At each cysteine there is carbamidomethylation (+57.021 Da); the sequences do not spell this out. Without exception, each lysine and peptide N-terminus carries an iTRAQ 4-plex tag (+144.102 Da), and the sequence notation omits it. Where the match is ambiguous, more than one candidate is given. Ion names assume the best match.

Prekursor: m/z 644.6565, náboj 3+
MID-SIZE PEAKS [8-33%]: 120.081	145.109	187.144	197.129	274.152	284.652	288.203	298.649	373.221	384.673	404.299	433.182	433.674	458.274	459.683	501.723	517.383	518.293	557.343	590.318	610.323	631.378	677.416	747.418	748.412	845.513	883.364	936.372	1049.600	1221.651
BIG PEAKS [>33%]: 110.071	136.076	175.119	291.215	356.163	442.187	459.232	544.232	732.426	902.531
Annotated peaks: 175.119: y1 +R, 288.203: y2 +L, 518.293: y4 +TE, 631.378: y5 +L, 732.426: y6 +T, 845.513: y7 +I, 902.531: y8 +G, 1049.600: y9 +F, 1221.651: y11 +GD, 274.152: b1 +E, 459.232: b3 +AN, 298.649: b4^2 +H, 356.163: b5^2 +D, 384.673: b6^2 +G, 883.364: b7 +D, 442.187: b7^2, 544.232: b9^2 +FG, 433.182: b7-H2O^2, 433.674: b7-NH3^2, 110.071: imm H, 120.081: imm F, 145.109: tag ion
Ranking:
1. EANHDGDFGITLTELR [99%]
Formula: C80[13C]3H130N23[15N]O29 | Calculated monoisotopic mass: 1930.9507 Da | Mass error: -1.5 ppm | Matched intensity: 65% | Protein: Plasma membrane calcium-transporting ATPase 1 (Atp2b1, G5E829) | Location: 20-35 | Taxon: Mus musculus

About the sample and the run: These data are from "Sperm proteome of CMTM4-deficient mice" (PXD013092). Sample organism: Mus musculus. Recorded for this sample: material: sperm; itraq mix: Cmtm4 knockout and wild type. The digestion used trypsin. Run on Q Exactive.